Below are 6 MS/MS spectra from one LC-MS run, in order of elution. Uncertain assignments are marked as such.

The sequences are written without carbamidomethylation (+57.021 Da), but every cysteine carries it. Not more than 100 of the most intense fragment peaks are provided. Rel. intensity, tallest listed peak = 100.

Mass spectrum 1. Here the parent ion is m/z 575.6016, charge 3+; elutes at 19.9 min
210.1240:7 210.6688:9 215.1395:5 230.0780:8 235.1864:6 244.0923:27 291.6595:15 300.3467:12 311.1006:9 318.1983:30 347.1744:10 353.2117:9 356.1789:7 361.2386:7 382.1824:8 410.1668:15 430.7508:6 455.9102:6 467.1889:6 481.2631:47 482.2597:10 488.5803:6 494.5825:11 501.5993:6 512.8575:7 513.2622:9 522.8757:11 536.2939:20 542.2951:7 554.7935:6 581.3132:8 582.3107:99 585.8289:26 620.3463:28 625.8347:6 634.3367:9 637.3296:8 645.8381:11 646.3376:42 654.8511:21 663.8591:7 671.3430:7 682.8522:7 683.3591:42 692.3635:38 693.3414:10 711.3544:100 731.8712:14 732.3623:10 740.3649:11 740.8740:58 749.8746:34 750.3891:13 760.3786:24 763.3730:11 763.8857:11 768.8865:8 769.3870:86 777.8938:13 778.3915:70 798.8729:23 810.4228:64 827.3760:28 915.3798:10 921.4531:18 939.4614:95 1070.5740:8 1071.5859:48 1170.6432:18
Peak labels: 318.1983: y2; 481.2631: y3; 582.3107: y4; 291.6595: y4(2+); 711.3544: y5; 356.1789: y5(2+); 810.4228: y6; 939.4614: y7; 1071.5859: y8; 536.2939: y8(2+); 1170.6432: y9; 585.8289: y9(2+); 798.8729: y13(2+); 827.3760: y14(2+); 244.0923: b3; 915.3798: b9; 693.3414: y5-H2O; 347.1744: y5-H2O(2+); 921.4531: y7-H2O; 620.3463: y10-H3PO4(2+); 663.8591: y11-H3PO4(2+); 692.3635: y12-H3PO4(2+); 732.3623: y12-H2O(2+); 749.8746: y13-H3PO4(2+); 778.3915: y14-H3PO4(2+); 230.0780: int. GDG; 361.2386: int. VK[Label:2H(4)]E
Possible sequences:
#1 AGDGSS[Phospho]VK[Label:2H(4)]EVETYHR[Label:13C(6)]: good
#2 AGDGS[Phospho]SVK[Label:2H(4)]EVETYHR[Label:13C(6)]: speculative
Monoisotopic mass: 1723.7812 Da

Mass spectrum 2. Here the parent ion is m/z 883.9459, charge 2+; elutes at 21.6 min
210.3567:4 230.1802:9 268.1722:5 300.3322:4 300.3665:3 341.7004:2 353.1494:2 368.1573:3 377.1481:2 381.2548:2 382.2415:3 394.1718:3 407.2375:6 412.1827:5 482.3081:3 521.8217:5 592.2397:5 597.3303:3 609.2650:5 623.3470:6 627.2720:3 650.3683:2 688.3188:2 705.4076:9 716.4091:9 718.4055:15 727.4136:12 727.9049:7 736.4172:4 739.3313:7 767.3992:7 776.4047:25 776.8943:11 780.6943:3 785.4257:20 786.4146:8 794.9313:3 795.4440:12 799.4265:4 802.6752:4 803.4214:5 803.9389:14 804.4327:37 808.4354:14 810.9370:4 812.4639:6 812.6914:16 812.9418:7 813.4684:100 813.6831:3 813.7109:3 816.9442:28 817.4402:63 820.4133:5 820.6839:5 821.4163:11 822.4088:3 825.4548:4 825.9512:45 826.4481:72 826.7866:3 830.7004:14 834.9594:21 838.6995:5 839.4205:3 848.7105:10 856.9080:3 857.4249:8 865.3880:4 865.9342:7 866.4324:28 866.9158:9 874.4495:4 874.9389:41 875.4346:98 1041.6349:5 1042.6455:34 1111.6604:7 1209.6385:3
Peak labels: 268.1722: y2; 381.2548: y3; 482.3081: y4; 716.4091: y6; 813.4684: y7; 1042.6455: y9; 521.8217: y9(2+); 1209.6385: y10; 776.4047: y14(2+); 795.4440: y7-H2O; 1111.6604: y10-H3PO4; 650.3683: y12-H3PO4(2+); 727.4136: y14-H3PO4(2+); 767.3992: y14-H2O(2+); 353.1494: b4-NH3; 627.2720: b7-H3PO4; 834.9594: parent-H3PO4(2+); 874.9389: parent-H2O(2+); 875.4346: parent-NH3(2+)
Possible sequences:
#1 QSPGSTS[Phospho]PK[Label:2H(4)]PPHTLSR[Label:13C(6)]: firm
Monoisotopic mass: 1765.8757 Da; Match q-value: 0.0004

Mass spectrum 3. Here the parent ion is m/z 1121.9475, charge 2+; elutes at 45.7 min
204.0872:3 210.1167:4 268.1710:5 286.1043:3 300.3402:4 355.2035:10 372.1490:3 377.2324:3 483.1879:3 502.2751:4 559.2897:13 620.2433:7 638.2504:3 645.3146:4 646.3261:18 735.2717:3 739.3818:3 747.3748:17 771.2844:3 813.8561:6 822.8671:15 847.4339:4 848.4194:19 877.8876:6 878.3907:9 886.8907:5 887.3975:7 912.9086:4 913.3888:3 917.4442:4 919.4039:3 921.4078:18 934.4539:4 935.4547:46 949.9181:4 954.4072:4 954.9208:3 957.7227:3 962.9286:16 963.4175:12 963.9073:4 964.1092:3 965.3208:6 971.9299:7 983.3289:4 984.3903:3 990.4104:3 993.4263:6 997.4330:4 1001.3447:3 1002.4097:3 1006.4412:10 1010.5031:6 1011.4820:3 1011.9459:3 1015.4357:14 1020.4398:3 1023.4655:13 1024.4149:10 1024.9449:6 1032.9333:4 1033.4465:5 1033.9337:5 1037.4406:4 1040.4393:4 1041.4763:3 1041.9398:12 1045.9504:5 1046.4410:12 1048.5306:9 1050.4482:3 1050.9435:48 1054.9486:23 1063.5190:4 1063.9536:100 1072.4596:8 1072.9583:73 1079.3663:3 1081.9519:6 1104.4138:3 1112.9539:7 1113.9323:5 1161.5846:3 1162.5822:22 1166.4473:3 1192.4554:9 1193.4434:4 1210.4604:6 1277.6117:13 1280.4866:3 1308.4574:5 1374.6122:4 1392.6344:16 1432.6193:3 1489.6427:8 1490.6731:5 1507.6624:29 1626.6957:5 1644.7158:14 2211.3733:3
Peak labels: 268.1710: y2; 355.2035: y3; 502.2751: y4; 559.2897: y5; 646.3261: y6; 747.3748: y7; 848.4194: y8; 935.4547: y9; 1048.5306: y10; 1162.5822: y11; 1277.6117: y12; 1392.6344: y13; 1507.6624: y14; 1644.7158: y15; 822.8671: y15(2+); 886.8907: y16(2+); 1308.4574: b11; 917.4442: y9-H2O; 1374.6122: y13-H2O; 1489.6427: y14-H2O; 1626.6957: y15-H2O; 813.8561: y15-H2O(2+); 877.8876: y16-H2O(2+); 878.3907: y16-NH3(2+); 921.4078: y17-H3PO4(2+); 971.9299: y18-H3PO4(2+); 1015.4357: y19-H3PO4(2+); 286.1043: b3-H2O; 638.2504: b6-H3PO4; 983.3289: b9-H3PO4; 1210.4604: b11-H3PO4; 1072.9583: parent-H3PO4(2+); 1112.9539: parent-H2O(2+); 887.3975: y16(2+)+i
Possible sequences:
#1 DSTS[Phospho]QHDDDNISTTSGFSSR[Label:13C(6)]: good
Monoisotopic mass: 2241.8755 Da

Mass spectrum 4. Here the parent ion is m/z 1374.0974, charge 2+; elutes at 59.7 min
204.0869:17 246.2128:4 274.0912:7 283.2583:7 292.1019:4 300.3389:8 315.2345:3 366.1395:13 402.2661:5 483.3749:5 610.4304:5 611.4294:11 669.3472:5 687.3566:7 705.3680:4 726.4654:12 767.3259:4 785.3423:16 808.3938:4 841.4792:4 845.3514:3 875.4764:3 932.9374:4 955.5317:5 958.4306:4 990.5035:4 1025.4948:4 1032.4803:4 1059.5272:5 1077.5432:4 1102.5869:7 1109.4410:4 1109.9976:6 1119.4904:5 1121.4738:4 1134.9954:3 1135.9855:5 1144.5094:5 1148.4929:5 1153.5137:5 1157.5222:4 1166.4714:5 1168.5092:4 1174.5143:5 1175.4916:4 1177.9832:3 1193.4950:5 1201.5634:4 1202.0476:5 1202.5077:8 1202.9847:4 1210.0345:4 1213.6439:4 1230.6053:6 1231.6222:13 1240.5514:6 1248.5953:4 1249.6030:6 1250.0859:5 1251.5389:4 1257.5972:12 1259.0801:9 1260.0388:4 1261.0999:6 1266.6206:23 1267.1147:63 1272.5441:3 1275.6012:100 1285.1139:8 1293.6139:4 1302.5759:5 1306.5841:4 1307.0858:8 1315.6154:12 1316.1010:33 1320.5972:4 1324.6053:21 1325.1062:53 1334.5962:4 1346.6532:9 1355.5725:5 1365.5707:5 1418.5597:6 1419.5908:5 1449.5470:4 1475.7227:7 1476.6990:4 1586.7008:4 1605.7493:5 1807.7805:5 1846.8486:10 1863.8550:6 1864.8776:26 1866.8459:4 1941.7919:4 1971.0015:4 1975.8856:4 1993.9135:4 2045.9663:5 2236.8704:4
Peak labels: 283.2583: y2; 483.3749: y4; 611.4294: y5; 726.4654: y6; 841.4792: y7; 955.5317: y8; 1102.5869: y9; 1231.6222: y10; 1346.6532: y11; 1475.7227: y12; 1864.8776: y15; 932.9374: y15(2+); 1993.9135: y16; 246.2128: b2; 1213.6439: y10-H2O; 1846.8486: y15-H2O; 1975.8856: y16-H2O; 1202.5077: y20-H3PO4(2+); 315.2345: b3-H2O; 402.2661: b4-H3PO4; 785.3423: b7-H3PO4; 1174.5143: b10-H3PO4; 1418.5597: b12-H3PO4; 1325.1062: parent-H3PO4(2+); 1365.5707: parent-NH3(2+)
Possible sequences:
#1 K[Label:2H(4)]LSS[Phospho]SS[Phospho]EPYEEDEFNDDQSIK[Label:2H(4)]K[Label:2H(4)]: speculative
#2 K[Label:2H(4)]LS[Phospho]SSS[Phospho]EPYEEDEFNDDQSIK[Label:2H(4)]K[Label:2H(4)]: speculative
#3 K[Label:2H(4)]LSS[Phospho]S[Phospho]SEPYEEDEFNDDQSIK[Label:2H(4)]K[Label:2H(4)]: speculative
#4 K[Label:2H(4)]LSSS[Phospho]S[Phospho]EPYEEDEFNDDQSIK[Label:2H(4)]K[Label:2H(4)]: speculative

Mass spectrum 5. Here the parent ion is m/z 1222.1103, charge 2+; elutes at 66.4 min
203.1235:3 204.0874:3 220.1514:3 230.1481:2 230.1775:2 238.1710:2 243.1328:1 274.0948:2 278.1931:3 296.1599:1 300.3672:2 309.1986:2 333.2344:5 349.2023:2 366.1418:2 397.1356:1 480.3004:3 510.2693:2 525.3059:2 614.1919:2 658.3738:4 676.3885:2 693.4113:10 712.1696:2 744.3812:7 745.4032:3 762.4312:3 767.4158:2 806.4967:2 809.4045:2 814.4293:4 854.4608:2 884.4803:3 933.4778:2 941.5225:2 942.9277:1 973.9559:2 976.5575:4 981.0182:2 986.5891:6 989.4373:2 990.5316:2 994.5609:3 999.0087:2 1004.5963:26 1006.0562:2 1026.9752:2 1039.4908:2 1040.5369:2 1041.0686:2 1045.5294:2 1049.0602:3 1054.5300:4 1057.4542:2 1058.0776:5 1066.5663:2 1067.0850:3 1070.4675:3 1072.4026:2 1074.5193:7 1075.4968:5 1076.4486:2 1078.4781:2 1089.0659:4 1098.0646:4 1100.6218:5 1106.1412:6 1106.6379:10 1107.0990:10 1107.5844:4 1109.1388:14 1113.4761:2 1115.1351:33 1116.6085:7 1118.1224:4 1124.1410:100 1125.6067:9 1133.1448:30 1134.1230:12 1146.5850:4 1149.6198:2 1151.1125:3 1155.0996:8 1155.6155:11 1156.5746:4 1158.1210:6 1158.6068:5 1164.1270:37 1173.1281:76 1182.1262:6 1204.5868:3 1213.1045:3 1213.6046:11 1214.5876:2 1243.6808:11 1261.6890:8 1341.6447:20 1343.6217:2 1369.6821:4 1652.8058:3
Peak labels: 238.1710: y2; 480.3004: y4; 693.4113: y6; 806.4967: y7; 1004.5963: y9; 1369.6821: y12; 220.1514: b2; 333.2344: b3; 658.3738: b6; 745.4032: b7; 1074.5193: b9; 349.2023: y3-H2O; 676.3885: y6-NH3; 986.5891: y9-H2O; 203.1235: b2-NH3; 814.4293: b8-H3PO4; 976.5575: b9-H3PO4; 1341.6447: b12-H3PO4; 933.4778: b17-H3PO4(2+); 973.9559: b17-NH3(2+); 1054.5300: b19-H3PO4(2+); 1098.0646: b20-H3PO4(2+); 1173.1281: parent-H3PO4(2+); 1213.1045: parent-H2O(2+); 1213.6046: parent-NH3(2+); 525.3059: int. PTINV
Possible sequences:
#1 GR[Label:13C(6)]LPNNSS[Phospho]R[Label:13C(6)]PST[Phospho]PTINVLESK[Label:2H(4)]: fair
#2 GR[Label:13C(6)]LPNNSS[Phospho]R[Label:13C(6)]PS[Phospho]TPTINVLESK[Label:2H(4)]: speculative
#3 GR[Label:13C(6)]LPNNS[Phospho]SR[Label:13C(6)]PST[Phospho]PTINVLESK[Label:2H(4)]: speculative
#4 GR[Label:13C(6)]LPNNSSR[Label:13C(6)]PS[Phospho]T[Phospho]PTINVLESK[Label:2H(4)]: speculative

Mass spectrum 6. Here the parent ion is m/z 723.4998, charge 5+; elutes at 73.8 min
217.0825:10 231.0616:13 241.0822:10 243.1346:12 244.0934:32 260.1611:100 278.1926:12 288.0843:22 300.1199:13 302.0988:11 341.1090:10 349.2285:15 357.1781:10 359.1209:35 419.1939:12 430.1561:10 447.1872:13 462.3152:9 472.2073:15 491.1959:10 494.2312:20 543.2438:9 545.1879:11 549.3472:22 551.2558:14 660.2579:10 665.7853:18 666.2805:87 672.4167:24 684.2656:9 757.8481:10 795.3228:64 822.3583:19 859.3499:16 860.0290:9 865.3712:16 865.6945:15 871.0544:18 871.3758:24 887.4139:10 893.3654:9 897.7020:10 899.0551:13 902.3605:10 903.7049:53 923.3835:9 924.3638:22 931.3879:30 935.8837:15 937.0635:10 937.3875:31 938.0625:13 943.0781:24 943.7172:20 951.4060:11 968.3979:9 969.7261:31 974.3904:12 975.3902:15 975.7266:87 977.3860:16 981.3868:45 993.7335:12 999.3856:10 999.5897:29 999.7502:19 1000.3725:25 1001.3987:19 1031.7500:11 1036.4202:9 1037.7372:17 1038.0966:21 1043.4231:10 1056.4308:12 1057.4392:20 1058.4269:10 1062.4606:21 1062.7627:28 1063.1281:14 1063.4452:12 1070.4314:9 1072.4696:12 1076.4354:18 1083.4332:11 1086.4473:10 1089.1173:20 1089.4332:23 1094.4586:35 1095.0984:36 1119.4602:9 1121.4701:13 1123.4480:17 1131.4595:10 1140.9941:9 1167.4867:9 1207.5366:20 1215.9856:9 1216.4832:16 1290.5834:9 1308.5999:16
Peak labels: 260.1611: y2; 1001.3987: y18(2+); 494.2312: b4; 551.2558: b5; 666.2805: b6; 795.3228: b7; 924.3638: b8; 981.3868: b9; 491.1959: b9(2+); 1094.4586: b10; 1207.5366: b11; 1308.5999: b12; 935.8837: b16(2+); 1121.4701: b19(2+); 865.3712: b22(3+); 903.7049: b23(3+); 937.3875: b24(3+); 975.7266: b25(3+); 1037.7372: b27(3+); 1095.0984: b29(3+); 243.1346: y2-NH3; 1131.4595: y11-NH3; 1290.5834: b12-H2O; 757.8481: b14-H3PO4(2+); 822.3583: b15-H3PO4(2+); 951.4060: b17-H3PO4(2+); 1072.4696: b19-H3PO4(2+); 1140.9941: b20-H3PO4(2+); 217.0825: int. DT; 231.0616: int. DD; 244.0934: int. QD; 288.0843: int. DDG; 302.0988: int. GDE; 357.1781: int. DGAL; 359.1209: int. ADDG
Possible sequences:
#1 TR[Label:13C(6)]DDGDEEGLLTHS[Phospho]EEELEHSQDTDADDGALQ: good
#2 TR[Label:13C(6)]DDGDEEGLLT[Phospho]HSEEELEHSQDTDADDGALQ: speculative
Monoisotopic mass: 3612.4592 Da; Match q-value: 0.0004

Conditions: Source organism: Homo sapiens. The sample: strain: Jurkat (CD22BBz CAR clone) co-incubated with NALM6; material: cells; time: 15 min co-incubation; extract: phosphopeptides (TiO2 and Fe-NTA enrichment); fraction: high pH fraction 6. Digestion protease: trypsin. Fragmentation was carried out by HCD, with Q Exactive HF-X as the instrument.